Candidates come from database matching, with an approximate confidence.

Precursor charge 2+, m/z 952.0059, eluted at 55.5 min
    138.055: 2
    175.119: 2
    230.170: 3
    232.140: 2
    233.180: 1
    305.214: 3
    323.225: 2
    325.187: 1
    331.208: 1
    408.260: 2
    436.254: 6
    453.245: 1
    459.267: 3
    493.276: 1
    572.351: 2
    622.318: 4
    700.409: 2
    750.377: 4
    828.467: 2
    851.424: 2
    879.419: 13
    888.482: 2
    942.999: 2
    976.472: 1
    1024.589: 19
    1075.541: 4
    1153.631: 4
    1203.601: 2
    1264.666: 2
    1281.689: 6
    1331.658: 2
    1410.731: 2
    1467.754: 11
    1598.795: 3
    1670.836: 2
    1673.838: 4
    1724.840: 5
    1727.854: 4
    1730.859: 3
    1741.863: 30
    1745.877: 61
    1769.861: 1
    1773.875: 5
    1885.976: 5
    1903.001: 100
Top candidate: (+304.21)-MGEQEPVQQLGAVGR (0.99)
Chemical formula: C74[13C]7H136N22[15N]2O26S | Explained intensity: 61% | Protein: Immunoglobulin superfamily member 1 (Igsf1, Q925N6) | Measured neutral mass: 1901.997 Da | Order taken from the database: G11-A12
Fragment assignments:
    138.055: 2 <?>
    175.119: 2 <y1>
    230.170: 3 <?>
    232.140: 2 <y2>
    233.180: 1 <?>
    305.214: 3 <cleaved tag>
    323.225: 2 <?>
    325.187: 1 <int(PVQ)>
    331.208: 1 <y3>
    408.260: 2 <a1>
    436.254: 6 <b1>
    453.245: 1 <int(PVQQ)>
    459.267: 3 <y5>
    493.276: 1 <b2>
    572.351: 2 <y6>
    622.318: 4 <b3>
    700.409: 2 <y7>
    750.377: 4 <b4>
    828.467: 2 <y8>
    851.424: 2 <a5>
    879.419: 13 <b5>
    888.482: 2 <?>
    942.999: 2 <precursor-H2O^2+>
    976.472: 1 <b6>
    1024.589: 19 <y10>
    1075.541: 4 <b7>
    1153.631: 4 <y11>
    1203.601: 2 <b8>
    1264.666: 2 <y12-NH3>
    1281.689: 6 <y12>
    1331.658: 2 <b9>
    1410.731: 2 <y13>
    1467.754: 11 <y14>
    1598.795: 3 <?>
    1670.836: 2 <?>
    1673.838: 4 <?>
    1724.840: 5 <?>
    1727.854: 4 <?>
    1730.859: 3 <?>
    1741.863: 30 <?>
    1745.877: 61 <?>
    1769.861: 1 <?>
    1773.875: 5 <?>
    1885.976: 5 <?>
    1903.001: 100 <precursor>

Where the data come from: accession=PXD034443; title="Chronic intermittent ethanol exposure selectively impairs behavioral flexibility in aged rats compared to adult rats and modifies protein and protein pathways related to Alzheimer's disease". The sample originates from Rattus norvegicus. Recorded for this sample: material: hippocampus; time: young adult (8 weeks old at start); tmt mix: ethanol gavage and water gavage rats; fraction: 18. Protease for the digest: trypsin. Which instrument? Q Exactive HF.